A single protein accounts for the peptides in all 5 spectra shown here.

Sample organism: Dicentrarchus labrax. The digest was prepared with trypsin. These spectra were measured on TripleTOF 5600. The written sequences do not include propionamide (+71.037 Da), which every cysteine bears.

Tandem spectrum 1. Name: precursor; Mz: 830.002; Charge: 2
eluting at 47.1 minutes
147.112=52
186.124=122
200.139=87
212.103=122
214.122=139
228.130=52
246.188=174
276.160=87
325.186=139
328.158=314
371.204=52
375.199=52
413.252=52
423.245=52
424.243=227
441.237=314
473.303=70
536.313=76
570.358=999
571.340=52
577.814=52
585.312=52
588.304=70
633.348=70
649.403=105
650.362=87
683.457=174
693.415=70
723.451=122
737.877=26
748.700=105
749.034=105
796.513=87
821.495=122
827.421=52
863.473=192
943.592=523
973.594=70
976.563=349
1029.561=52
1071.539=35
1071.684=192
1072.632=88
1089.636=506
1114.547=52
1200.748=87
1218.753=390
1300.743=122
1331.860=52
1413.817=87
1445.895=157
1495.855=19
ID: NVNIFKFIIPNIVK, probability 0.99
Fragment matches: y1 = 147.112 | y4 = 473.303 | y5 = 570.358 | y6 = 683.457 | y7 = 796.513 | y8 = 943.592 | y9 = 1071.684 | y10 = 1218.753 | y11 = 1331.860 | y12 = 1445.895 | y12 2+ = 723.451 | b2 = 214.122 | b3 = 328.158 | b4 = 441.237 | b5 = 588.304 | b7 = 863.473 | b8 = 976.563 | b9 = 1089.636 | b11 = 1300.743 | b12 = 1413.817 | b7-H2O 2+ = 423.245 | b9-NH3 = 1072.632 | b9-H2O 2+ = 536.313 | b13-NH3 = 1495.855 | a2 = 186.124 | prec-NH3 2+ = 821.495 | int PN = 212.103 | int IPN = 325.186 | int NIF = 375.199

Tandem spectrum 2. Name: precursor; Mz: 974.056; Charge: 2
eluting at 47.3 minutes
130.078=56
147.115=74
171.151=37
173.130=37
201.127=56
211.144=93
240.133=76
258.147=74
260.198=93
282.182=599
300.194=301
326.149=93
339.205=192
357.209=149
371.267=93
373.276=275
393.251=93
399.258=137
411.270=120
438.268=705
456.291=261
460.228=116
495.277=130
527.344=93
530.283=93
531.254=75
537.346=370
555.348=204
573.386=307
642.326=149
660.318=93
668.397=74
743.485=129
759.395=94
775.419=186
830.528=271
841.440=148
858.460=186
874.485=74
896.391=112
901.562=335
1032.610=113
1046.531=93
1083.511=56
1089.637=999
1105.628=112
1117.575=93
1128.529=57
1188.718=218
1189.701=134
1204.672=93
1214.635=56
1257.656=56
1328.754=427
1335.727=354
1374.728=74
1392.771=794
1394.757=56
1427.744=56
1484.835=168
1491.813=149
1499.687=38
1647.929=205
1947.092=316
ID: VTVVGVGM[Oxidation]VGMASAVSILLK, probability 0.99
Fragment matches: y1 = 147.115 | y2 = 260.198 | y3 = 373.276 | y5 = 573.386 | y8 = 830.528 | y9 = 901.562 | y10 = 1032.610 | y11 = 1089.637 | y12 = 1188.718 | y13 = 1335.727 | y14 = 1392.771 | y15 = 1491.813 | y17 = 1647.929 | b2 = 201.127 | b3 = 300.194 | b4 = 399.258 | b6 = 555.348 | b8 = 759.395 | b9 = 858.460 | b11 = 1046.531 | b12 = 1117.575 | b15 = 1374.728 | y14-CH4SO = 1328.754 | b3-H2O = 282.182 | b5-H2O = 438.268 | b6-H2O = 537.346 | b14-H2O = 1257.656 | a2 = 173.130 | a4 = 371.267 | prec = 1947.092

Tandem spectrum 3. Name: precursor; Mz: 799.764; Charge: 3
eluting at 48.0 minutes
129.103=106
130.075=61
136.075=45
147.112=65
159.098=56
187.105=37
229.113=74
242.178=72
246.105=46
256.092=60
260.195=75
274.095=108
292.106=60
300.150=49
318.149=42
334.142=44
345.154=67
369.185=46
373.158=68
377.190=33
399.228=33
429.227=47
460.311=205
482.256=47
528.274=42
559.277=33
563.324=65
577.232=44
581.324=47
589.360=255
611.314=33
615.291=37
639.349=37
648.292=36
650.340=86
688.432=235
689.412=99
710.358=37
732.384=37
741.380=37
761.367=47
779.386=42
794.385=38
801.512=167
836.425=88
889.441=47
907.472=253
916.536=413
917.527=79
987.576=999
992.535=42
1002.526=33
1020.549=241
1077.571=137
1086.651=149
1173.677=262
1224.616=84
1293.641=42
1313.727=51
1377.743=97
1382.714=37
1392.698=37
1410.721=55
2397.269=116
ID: LKGYTSWAIGM[Oxidation]SVADLVESILK, probability 0.99
Fragment matches: y1 = 147.112 | y2 = 260.195 | y4 = 460.311 | y5 = 589.360 | y6 = 688.432 | y7 = 801.512 | y8 = 916.536 | y9 = 987.576 | y10 = 1086.651 | y11 = 1173.677 | y13 = 1377.743 | b5 = 563.324 | b6 = 650.340 | b7 = 836.425 | b8 = 907.472 | b9 = 1020.549 | b10 = 1077.571 | b11 = 1224.616 | b13 = 1410.721 | b14 2+ = 741.380 | y1-H2O = 129.103 | b8-H2O = 889.441 | b9-H2O = 1002.526 | b12-H2O = 1293.641 | b13-H2O = 1392.698 | b14-H2O 2+ = 732.384 | a13 = 1382.714 | int IGM[Oxidation] = 318.149 | int M[Oxidation]SV = 334.142 | int VADL = 399.228 | imm(Y) = 136.075

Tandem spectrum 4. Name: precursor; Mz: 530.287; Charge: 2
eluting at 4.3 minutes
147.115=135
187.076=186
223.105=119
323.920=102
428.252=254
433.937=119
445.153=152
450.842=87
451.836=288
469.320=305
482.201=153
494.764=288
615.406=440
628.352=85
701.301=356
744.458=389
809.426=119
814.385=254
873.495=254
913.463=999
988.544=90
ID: ADEEKQLVK, probability 0.99
Fragment matches: y1 = 147.115 | y5 = 615.406 | y6 = 744.458 | y7 = 873.495 | y8 = 988.544 | y8 2+ = 494.764 | b4 = 445.153 | b6 = 701.301 | b7 = 814.385 | b8 = 913.463 | y7-H2O 2+ = 428.252

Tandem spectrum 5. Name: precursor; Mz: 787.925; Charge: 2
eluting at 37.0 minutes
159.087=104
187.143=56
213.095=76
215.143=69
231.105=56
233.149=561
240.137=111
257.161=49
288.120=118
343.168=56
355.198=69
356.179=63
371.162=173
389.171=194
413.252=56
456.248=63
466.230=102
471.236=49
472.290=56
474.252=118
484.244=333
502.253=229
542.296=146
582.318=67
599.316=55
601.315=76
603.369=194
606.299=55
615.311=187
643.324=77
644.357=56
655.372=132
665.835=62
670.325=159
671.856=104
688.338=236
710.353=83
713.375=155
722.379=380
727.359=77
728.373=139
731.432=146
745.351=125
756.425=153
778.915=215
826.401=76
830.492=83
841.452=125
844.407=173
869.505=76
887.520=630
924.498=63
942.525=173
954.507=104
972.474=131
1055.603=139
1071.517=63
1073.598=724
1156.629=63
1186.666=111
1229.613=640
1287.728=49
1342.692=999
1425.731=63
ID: SAETLWGVQKELTL, probability 0.99
Fragment matches: y2 = 233.149 | y5 = 603.369 | y6 = 731.432 | y7 = 830.492 | y8 = 887.520 | y9 = 1073.598 | y10 = 1186.666 | y11 = 1287.728 | y11 2+ = 644.357 | b3 = 288.120 | b4 = 389.171 | b5 = 502.253 | b6 = 688.338 | b7 = 745.351 | b8 = 844.407 | b9 = 972.474 | b11 = 1229.613 | b11 2+ = 615.311 | b12 = 1342.692 | b12 2+ = 671.856 | b13 2+ = 722.379 | y2-H2O = 215.143 | y8-H2O = 869.505 | y9-H2O = 1055.603 | b4-H2O = 371.162 | b5-H2O = 484.244 | b6-H2O = 670.325 | b8-H2O = 826.401 | b11-H2O 2+ = 606.299 | b13-H2O = 1425.731 | b13-H2O 2+ = 713.375 | a5 = 474.252 | prec-H2O 2+ = 778.915 | int QK = 257.161 | int GVQK = 413.252 | int WGVQ = 471.236

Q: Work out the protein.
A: L-lactate dehydrogenase (ldha, A0A8C4EFY2).

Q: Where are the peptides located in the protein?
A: VTVVGVGMVGMASAVSILLK (31-50), NVNIFKFIIPNIVK (121-134), LKGYTSWAIGMSVADLVESILK (252-273), ADEEKQLVK (318-326), SAETLWGVQKELTL (327-340).

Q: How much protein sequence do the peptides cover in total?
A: The coverage comes to 79 of 340 residues, or 23%.